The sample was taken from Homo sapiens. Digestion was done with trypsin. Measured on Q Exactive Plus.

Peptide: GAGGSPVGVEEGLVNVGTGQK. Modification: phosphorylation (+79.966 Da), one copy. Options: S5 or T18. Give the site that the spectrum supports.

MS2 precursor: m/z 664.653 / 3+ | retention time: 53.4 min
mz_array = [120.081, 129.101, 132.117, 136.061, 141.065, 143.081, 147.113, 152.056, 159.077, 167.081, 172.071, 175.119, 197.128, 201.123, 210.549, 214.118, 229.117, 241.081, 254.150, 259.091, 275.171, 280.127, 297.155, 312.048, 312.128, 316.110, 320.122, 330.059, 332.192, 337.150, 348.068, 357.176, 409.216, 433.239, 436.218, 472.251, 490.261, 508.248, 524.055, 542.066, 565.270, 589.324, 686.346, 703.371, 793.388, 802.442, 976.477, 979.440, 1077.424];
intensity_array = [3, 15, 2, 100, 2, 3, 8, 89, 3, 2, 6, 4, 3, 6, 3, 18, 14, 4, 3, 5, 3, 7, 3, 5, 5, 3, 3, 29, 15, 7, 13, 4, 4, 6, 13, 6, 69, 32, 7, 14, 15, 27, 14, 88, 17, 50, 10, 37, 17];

The assignment to S5 agrees with y(5) at 490.261, y(7) at 703.371 and y(8) at 802.442, while the assignment to T18 does not. site: S5 | peptide: GAGGS(ph)PVGVEEGLVNVGTGQK.

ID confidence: 99%
Identified fragments: 129.101 (y(1)-H2O), 141.065 (GT-H2O internal), 147.113 (y(1)), 159.077 (GT internal), 197.128 (PV internal), 201.123 (VE-CO internal), 214.118 (VN internal), 229.117 (VE internal), 241.081 (EE-H2O internal), 254.150 (PVG internal), 259.091 (EE internal), 275.171 (y(2)), 312.128 (b(5)-H3PO4), 332.192 (y(3)), 433.239 (y(4)), 472.251 (y(5)-H2O), 490.261 (y(5)), 508.248 (b(7)-H3PO4), 565.270 (b(8)-H3PO4), 589.324 (y(6)), 686.346 (y(7)-NH3), 703.371 (y(7)), 793.388 (b(10)-H3PO4), 802.442 (y(8)), 979.440 (b(12)-H3PO4), 1077.424 (b(12))